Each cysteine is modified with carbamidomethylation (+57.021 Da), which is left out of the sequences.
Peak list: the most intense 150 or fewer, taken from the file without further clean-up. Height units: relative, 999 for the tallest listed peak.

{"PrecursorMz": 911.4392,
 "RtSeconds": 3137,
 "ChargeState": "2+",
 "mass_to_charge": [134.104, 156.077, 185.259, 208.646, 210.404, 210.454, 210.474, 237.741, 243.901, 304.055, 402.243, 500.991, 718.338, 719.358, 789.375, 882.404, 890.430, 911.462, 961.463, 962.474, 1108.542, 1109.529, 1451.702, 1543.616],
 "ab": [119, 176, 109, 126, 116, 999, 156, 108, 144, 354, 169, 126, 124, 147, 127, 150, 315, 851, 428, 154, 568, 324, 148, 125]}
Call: LGGSGAGDVFATASNDGGIR, highly likely, 90%
Mods: none
Theoretical neutral mass: 1820.8653 Da
Error: -0.8 ppm
Cleavages seen: 6 of 19
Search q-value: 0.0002
Source protein: WD domain, G-beta repeat-containing protein (TGME49_311870, A0A125YRG7)
Residues: 352-371
Species: Toxoplasma gondii
Measured neutral mass: 1820.864 Da
Residues the ladder does not order: L1-V9, S14-D16, G17-R20
Matched peaks:
402.24 y(4)
718.34 y(7)
789.38 y(8)
890.43 y(9)
961.46 y(10)
1108.54 y(11)
962.47 y(10)+i

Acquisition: In terms of species, the sample is from Toxoplasma gondii. Protease: trypsin. Source instrument: Q Exactive HF.